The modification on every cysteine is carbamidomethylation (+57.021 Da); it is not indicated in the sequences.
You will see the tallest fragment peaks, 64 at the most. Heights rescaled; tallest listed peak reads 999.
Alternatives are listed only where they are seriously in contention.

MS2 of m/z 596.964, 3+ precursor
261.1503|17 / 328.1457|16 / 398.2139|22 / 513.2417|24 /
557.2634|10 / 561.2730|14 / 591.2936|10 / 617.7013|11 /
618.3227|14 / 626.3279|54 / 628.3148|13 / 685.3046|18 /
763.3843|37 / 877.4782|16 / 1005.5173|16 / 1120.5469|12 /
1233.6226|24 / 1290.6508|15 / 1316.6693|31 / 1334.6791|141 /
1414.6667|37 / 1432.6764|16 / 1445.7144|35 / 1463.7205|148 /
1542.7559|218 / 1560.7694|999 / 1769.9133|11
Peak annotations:
1560.7694	y13
1542.7559	y13-H2O
1463.7205	y12
1334.6791	y11
626.3279	y5
763.3843	y6
1445.7144	y12-H2O
1316.6693	y11-H2O
513.2417	y4
1233.6226	y10
398.2139	y3
685.3046	internal PETLN(+0.98)E
1005.5173	y8
1120.5469	y9
591.2936	parent-NH3+++
Top candidate: DLPETLN(+0.98)ELHLDHNK - 98%
PTMs: deamidation on N7
Elemental formula: C77H121N21O28
Calculated mass: 1787.8690 Da
Intensity explained: 90%
Bonds covered: 10 of 14
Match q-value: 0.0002
Protein's organism: Homo sapiens
Precursor neutral mass: 1787.870 Da

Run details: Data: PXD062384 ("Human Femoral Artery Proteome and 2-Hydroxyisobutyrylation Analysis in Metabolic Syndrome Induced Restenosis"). The sample analysed here came from Homo sapiens. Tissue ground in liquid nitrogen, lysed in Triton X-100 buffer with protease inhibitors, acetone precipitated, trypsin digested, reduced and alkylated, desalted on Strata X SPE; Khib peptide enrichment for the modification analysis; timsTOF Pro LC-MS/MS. The proteins had been digested by trypsin. Measurements were performed with timsTOF Pro as the instrument. Charge deconvolution was applied to those fragments whose charge was readable.